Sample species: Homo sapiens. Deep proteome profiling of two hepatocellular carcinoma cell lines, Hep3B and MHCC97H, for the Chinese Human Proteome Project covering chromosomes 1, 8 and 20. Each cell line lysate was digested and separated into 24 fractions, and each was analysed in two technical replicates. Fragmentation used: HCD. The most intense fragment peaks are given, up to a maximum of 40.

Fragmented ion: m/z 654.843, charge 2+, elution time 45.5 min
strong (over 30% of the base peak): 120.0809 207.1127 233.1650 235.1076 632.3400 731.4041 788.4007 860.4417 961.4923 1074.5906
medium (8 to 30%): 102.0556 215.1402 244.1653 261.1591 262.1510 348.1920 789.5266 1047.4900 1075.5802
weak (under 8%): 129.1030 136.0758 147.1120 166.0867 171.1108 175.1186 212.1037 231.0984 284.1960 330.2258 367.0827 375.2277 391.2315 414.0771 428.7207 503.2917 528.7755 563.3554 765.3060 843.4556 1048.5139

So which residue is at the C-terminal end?
The residue is arginine (R).

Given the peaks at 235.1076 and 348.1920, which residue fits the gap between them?
Between the peaks lies a gap of 113.0844, matching leucine or isoleucine (L/I), for which the residue mass is 113.0841.

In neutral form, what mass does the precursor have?
(m/z − 1.00728) × 2 = 1307.671 Da.

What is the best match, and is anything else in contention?
SFLTEVEQLSR
Certainty: 99%

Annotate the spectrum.
175.1186 → y1
262.1510 → y2
503.2917 → y4
632.3400 → y5
731.4041 → y6
860.4417 → y7
961.4923 → y8
1074.5906 → y9
235.1076 → b2
348.1920 → b3
207.1127 → a2
215.1402 → int(LT)
231.0984 → int(TE)
233.1650 → int(FL-CO)
261.1591 → int(FL)
102.0556 → imm. E
120.0809 → imm. F

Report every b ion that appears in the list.
b2 and b3.

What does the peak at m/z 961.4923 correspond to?
At m/z 961.4923: y8, corresponding to the last 8 residues (TEVEQLSR), charge 1+.

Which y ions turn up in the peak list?
y1, y2, y4, y5, y6, y7, y8 and y9.

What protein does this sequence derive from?
Interleukin-1 receptor-associated kinase 1 (IRAK1, P51617), residues 255 to 265.